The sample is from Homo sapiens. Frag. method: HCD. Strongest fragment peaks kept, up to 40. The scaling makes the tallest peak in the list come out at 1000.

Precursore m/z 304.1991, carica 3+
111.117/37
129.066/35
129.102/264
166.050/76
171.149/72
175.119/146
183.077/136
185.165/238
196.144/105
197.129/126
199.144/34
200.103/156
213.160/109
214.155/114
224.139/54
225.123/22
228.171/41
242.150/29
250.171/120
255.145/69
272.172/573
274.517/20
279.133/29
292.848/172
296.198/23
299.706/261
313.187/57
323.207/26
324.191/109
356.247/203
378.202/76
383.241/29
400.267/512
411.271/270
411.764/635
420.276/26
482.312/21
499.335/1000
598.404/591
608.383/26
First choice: AQIVVKPR
Certainty: 99%
Modifications: none
Mass error: -0.6 ppm
Share of listed intensity explained: 78%
Source protein: Coiled-coil domain-containing protein 43 (CCDC43, Q96MW1)
Residues: 111-118
Measured neutral mass: 909.575 Da
Order not shown by the fragments: none
Assigned peaks:
internal-VV-CO	171.149
y1	175.119
b2-NH3	183.077
internal-IV-CO	185.165
internal-VV	199.144
b2	200.103
internal-IV	213.160
internal-QI-CO	214.155
internal-VK	228.171
internal-QI	242.150
y4 2+	250.171
y2-NH3	255.145
y2	272.172
y5 2+	299.706
b3	313.187
y6 2+	356.247
y3-NH3	383.241
y3	400.267
y7-NH3 2+	411.764
y7 2+	420.276
y4-NH3	482.312
y4	499.335
y5	598.404